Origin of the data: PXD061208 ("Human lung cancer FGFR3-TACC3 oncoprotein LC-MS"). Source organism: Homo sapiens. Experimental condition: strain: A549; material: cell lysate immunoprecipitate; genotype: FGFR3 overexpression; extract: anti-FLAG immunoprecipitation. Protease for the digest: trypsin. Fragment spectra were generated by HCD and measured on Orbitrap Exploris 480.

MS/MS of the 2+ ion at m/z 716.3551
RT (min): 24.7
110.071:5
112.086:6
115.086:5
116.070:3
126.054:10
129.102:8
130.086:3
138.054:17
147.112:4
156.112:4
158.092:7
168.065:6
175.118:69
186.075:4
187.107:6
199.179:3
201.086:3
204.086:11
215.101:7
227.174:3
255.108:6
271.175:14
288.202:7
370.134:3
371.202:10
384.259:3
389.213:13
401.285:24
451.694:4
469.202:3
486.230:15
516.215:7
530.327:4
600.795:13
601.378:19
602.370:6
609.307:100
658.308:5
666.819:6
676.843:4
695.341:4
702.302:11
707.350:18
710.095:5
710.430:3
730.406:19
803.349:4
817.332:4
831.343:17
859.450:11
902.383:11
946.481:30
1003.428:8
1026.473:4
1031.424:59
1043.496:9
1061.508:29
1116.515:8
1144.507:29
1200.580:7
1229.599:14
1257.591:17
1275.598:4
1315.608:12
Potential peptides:
1) VDRDSEEAEIIR: very strong
Modified residues: none; Elemental formula: C58H98N18O24; Cleavages seen: 11 of 11; From protein: Poly [ADP-ribose] polymerase 1 (PARP1, P09874)
Peak annotations:
110.071:5 <none>
112.086:6 <Imm-R-NH3>
115.086:5 <none>
116.070:3 <none>
126.054:10 <none>
129.102:8 <none>
130.086:3 <none>
138.054:17 <none>
147.112:4 <none>
156.112:4 <none>
158.092:7 <y1-NH3+>
168.065:6 <none>
175.118:69 <y1+>
186.075:4 <none>
187.107:6 <a2+>
199.179:3 <II-CO internal>
201.086:3 <EA internal>
204.086:11 <none>
215.101:7 <b2+>
227.174:3 <II internal>
255.108:6 <none>
271.175:14 <y2-NH3+>
288.202:7 <y2+>
370.134:3 <none>
371.202:10 <b3+>
384.259:3 <y3-NH3+>
389.213:13 <none>
401.285:24 <y3+>
451.694:4 <b8++>
469.202:3 <b4-NH3+>
486.230:15 <b4+>
516.215:7 <b9++>
530.327:4 <y4+>
600.795:13 <y10-NH3++>
601.378:19 <none>
602.370:6 <none>
609.307:100 <y10++>
658.308:5 <y11-NH3++>
666.819:6 <y11++>
676.843:4 <none>
695.341:4 <none>
702.302:11 <b6+>
707.350:18 <prec-H2O++>
710.095:5 <none>
710.430:3 <none>
730.406:19 <y6+>
803.349:4 <a7+>
817.332:4 <none>
831.343:17 <b7+>
859.450:11 <y7+>
902.383:11 <b8+>
946.481:30 <y8+>
1003.428:8 <a9+>
1026.473:4 <none>
1031.424:59 <b9+>
1043.496:9 <y9-H2O+>
1061.508:29 <y9+>
1116.515:8 <a10+>
1144.507:29 <b10+>
1200.580:7 <y10-NH3+>
1229.599:14 <a11+>
1257.591:17 <b11+>
1275.598:4 <none>
1315.608:12 <y11-NH3+>